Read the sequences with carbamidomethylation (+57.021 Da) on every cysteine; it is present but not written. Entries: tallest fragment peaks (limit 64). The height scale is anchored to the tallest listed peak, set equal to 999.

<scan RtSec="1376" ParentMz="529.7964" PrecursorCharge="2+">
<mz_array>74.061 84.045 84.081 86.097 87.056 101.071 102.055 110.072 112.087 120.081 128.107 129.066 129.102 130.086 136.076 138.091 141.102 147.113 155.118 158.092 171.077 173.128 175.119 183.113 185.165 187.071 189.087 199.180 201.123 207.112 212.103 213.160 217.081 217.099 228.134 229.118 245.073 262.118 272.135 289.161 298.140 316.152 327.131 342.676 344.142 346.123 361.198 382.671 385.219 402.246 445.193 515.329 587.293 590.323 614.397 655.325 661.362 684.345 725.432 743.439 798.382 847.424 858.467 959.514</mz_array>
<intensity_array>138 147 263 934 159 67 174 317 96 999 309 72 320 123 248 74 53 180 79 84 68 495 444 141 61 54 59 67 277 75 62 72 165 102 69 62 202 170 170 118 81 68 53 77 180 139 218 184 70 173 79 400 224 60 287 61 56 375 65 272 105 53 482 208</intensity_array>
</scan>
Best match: VTDEVLLNR (prob. 99%)
Elemental formula: C45H79N13O16; Monoisotopic mass: 1057.5768 Da; Precursor error: +1.4 ppm; Backbone bonds with an ion: 8 of 8; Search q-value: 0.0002; Measured neutral mass: 1057.578 Da
Peak assignments:
86.10 → L/I immonium
173.13 → a2
858.47 → y7
175.12 → y1
515.33 → y4
614.40 → y5
201.12 → b2
743.44 → y6
959.51 → y8
344.14 → DEV internal
102.06 → E immonium
402.25 → y3
272.14 → y2-NH3
217.08 → TD internal
87.06 → N immonium
84.05 → E-H2O immonium
183.11 → b2-H2O
346.12 → TDE internal
74.06 → T immonium
289.16 → y2
112.09 → R-NH3 immonium
158.09 → y1-NH3
298.14 → b3-H2O
445.19 → b4
213.16 → VL internal
385.22 → y3-NH3
228.13 → LN internal
316.15 → b3
725.43 → y6-H2O
229.12 → EV internal
185.17 → VL-CO internal
189.09 → TD-CO internal

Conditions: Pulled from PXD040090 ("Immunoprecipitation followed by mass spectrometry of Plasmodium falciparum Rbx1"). The biological material was derived from Plasmodium falciparum 3D7. Interaction partners of the Plasmodium falciparum RING-box protein Rbx1 were identified by Myc-Trap immunoprecipitation from parasites episomally expressing myc-tagged PfRbx1. Wild type D10 parasites processed the same way served as the control, with three experiments each. Recorded for this sample: genotype: episomal PfRbx1-myc expression; treatment: Myc-Trap immunoprecipitation; extract: anti-Myc immunoprecipitate eluate. The proteins were cleaved with trypsin. Data were collected with HCD fragmentation on Q Exactive HF.